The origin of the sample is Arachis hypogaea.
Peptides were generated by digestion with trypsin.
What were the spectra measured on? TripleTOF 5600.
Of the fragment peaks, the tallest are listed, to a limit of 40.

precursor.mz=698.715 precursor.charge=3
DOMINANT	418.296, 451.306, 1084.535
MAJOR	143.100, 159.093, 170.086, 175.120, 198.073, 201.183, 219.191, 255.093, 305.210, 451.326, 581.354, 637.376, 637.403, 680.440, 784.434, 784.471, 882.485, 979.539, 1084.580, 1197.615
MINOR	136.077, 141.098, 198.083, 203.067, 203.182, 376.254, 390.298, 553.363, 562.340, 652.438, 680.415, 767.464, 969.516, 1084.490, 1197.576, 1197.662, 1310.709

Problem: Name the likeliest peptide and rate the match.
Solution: (+304.21)-IYVSDSDILFWK(+304.21) (99%)

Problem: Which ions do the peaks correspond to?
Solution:
  418.296 b1
  1084.535 b7
  159.093 immonium W
  451.326 y1
  581.354 b2
  637.403 y2
  680.440 b3
  305.210 tag ion
  1197.615 b8
  882.485 b5
  784.471 y3
  553.363 a2
  767.464 b4
  1310.709 b9
  652.438 a3
  136.077 immonium Y
  203.067 internal-SD
  390.298 a1
  969.516 b6

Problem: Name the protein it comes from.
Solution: Beta-galactosidase (Ahy_B03g068786, A0A445AAT1), residues 617 to 628.

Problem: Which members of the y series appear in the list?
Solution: y1, y2 and y3.

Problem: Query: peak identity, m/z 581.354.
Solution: For m/z 581.354, the assignment is b2: the first 2 residues (IY), charge 1+.